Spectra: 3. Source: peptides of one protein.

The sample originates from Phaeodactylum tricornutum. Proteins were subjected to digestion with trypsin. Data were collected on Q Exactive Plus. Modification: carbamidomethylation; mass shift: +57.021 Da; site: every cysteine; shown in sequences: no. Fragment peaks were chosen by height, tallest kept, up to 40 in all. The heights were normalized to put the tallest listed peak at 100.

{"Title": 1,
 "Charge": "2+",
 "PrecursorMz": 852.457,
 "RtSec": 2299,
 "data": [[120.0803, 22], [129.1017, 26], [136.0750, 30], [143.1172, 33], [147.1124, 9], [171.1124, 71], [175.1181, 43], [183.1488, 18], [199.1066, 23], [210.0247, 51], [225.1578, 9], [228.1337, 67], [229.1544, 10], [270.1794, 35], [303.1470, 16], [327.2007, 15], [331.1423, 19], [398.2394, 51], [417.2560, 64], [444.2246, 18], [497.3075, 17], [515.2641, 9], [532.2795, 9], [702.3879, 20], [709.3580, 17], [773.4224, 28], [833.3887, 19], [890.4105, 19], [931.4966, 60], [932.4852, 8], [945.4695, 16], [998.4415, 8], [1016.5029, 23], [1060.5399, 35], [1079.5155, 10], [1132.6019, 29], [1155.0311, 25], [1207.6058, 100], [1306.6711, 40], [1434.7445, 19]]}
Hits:
  AVVQVFEGTAGIDNRK (99%)
Ion assignments:
mz,ion
1207.61,y11
171.11,b2
228.13,internal-VQ
417.26,y3
398.24,b4
1306.67,y12
1060.54,y10
270.18,b3
143.12,a2
773.42,b7
129.10,y1-H2O
120.08,imm F
702.39,y6
709.36,y13-NH3++
497.31,b5
327.20,internal-VVQ
532.28,y4
147.11,y1

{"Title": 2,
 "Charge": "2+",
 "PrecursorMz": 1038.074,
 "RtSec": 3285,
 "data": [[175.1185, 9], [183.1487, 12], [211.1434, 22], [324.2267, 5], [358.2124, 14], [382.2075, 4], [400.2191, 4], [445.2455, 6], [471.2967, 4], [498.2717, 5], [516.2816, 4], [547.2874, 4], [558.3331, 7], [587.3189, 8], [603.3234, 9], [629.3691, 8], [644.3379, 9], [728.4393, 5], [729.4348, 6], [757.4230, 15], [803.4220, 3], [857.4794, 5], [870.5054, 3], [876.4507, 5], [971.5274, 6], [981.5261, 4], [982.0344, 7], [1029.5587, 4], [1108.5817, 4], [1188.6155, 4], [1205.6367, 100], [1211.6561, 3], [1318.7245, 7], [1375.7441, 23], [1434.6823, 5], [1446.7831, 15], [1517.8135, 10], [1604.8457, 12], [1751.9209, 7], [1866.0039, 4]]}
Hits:
  IPIFSAAGLPHNEVAAQIAR (99%)
Ion assignments:
mz,ion
1205.64,y11
1375.74,y13
211.14,b2
1446.78,b14
757.42,b8
358.21,internal-PIF
183.15,a2
1604.85,y16
1517.81,b15
603.32,y11++
175.12,y1
629.37,b6
587.32,internal-PIFSAA
982.03,y19++ isotope
558.33,b5
1751.92,y17
1318.72,y12
971.53,y9
445.25,internal-PIFS
876.45,y17++
728.44,y7
857.48,y8
324.23,b3
1108.58,y10
516.28,internal-PIFSA
981.53,y19++
1029.56,parent-NH3++
1188.62,y11-NH3
471.30,b4
870.51,b9

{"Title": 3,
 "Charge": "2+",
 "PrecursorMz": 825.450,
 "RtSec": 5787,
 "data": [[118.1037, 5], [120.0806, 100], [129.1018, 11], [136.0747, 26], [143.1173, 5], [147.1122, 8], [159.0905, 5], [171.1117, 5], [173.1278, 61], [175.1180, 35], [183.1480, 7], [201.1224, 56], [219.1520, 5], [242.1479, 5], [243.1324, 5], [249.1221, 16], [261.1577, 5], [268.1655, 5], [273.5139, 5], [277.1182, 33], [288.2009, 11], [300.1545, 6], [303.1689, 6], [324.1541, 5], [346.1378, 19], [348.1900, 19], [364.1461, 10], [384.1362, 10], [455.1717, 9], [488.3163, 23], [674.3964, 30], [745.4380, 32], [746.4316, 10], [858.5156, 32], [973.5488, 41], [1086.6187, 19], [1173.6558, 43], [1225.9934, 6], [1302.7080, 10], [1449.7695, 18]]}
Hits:
  SIFESLDLAWSILR (99%)
Ion assignments:
mz,ion
120.08,imm F
173.13,a2
201.12,b2
1173.66,y10
973.55,y8
175.12,y1
277.12,internal-FE
858.52,y7
745.44,y6
674.40,y5
488.32,y4
346.14,internal-FES-H2O
1086.62,y9
348.19,b3
1449.77,y12
249.12,internal-FE-CO
288.20,y2
364.15,internal-FES
1302.71,y11
300.15,internal-DLA
159.09,imm W
261.16,internal-IF

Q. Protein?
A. Vacuolar proton pump subunit B (PHATRDRAFT_24978, B7FQQ8).

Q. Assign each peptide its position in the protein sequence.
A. AVVQVFEGTAGIDNRK (80-95), IPIFSAAGLPHNEVAAQIAR (175-194), SIFESLDLAWSILR (457-470).

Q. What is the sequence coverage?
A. The protein has 506 residues and they cover 50 of them (10%).